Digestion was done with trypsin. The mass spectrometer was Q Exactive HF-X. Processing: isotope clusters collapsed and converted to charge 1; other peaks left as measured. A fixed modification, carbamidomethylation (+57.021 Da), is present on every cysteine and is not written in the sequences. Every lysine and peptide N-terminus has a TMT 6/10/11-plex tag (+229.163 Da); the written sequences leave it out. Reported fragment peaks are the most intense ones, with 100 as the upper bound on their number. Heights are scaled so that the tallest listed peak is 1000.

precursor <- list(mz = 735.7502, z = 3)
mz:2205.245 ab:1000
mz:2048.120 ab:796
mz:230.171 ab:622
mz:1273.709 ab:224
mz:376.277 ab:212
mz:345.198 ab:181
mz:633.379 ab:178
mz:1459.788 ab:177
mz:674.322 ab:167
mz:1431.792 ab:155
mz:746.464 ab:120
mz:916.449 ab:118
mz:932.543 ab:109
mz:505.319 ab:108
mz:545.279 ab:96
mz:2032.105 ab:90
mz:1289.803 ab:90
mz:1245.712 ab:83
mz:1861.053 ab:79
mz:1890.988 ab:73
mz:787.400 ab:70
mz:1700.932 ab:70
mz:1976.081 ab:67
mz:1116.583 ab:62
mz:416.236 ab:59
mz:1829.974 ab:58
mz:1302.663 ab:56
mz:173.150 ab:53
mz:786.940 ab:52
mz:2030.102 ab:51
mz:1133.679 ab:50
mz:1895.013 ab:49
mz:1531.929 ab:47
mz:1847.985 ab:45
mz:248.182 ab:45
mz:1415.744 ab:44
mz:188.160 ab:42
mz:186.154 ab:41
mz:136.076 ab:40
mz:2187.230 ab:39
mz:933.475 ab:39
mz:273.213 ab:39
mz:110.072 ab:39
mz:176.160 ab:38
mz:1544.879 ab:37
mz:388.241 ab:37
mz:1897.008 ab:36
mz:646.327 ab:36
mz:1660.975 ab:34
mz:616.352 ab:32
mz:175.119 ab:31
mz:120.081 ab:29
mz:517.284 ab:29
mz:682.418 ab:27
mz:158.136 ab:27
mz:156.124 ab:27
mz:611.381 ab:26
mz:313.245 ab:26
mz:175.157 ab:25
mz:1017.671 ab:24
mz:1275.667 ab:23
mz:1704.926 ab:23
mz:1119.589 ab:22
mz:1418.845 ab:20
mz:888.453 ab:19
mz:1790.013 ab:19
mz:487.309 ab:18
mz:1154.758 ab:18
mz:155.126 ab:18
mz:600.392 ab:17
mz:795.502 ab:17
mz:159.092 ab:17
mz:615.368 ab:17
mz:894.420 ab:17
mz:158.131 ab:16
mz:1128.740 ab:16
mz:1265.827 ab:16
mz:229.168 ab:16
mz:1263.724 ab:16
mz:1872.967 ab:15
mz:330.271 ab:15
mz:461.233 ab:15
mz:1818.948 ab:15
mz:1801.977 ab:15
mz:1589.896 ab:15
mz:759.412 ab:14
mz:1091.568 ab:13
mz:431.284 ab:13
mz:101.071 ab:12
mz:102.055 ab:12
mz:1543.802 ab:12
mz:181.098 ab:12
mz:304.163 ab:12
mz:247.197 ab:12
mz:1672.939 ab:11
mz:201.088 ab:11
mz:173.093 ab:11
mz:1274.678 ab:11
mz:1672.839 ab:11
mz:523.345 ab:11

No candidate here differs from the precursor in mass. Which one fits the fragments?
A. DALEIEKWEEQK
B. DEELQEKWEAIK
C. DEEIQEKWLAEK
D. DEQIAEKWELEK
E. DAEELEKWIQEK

E fits best. Totals of matched b and y ions: 8 for A, 4 for B, 6 for C, 6 for D and 22 for E.

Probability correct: 0.99
Annotated peaks:
| m/z | ion |
|---|---|
| 2205.245 | precursor |
| 230.171 | whole tag |
| 1273.709 | b_7 |
| 376.277 | y_1 |
| 345.198 | b_1 |
| 633.379 | y_3 |
| 1459.788 | b_8 |
| 674.322 | b_4 |
| 1431.792 | a_8 |
| 746.464 | y_4 |
| 916.449 | b_6 |
| 932.543 | y_5 |
| 505.319 | y_2 |
| 545.279 | b_3 |
| 1289.803 | y_6 |
| 1245.712 | a_7 |
| 1861.053 | y_11 |
| 787.400 | b_5 |
| 1700.932 | b_10 |
| 416.236 | b_2 |
| 1829.974 | b_11 |
| 786.940 | b_9^2 |
| 1531.929 | y_8 |
| 388.241 | a_2 |
| 646.327 | a_4 |
| 1660.975 | y_9 |
| 616.352 | y_3-NH3 |
| 517.284 | a_3 |
| 1418.845 | y_7 |
| 888.453 | a_6 |
| 1790.013 | y_10 |
| 487.309 | y_2-H2O |
| 600.392 | int. LEK |
| 159.092 | imm(W) |
| 615.368 | y_3-H2O |
| 1801.977 | a_11 |
| 759.412 | a_5 |
| 101.071 | imm(Q) |
| 102.055 | imm(E) |
| 1672.939 | a_10 |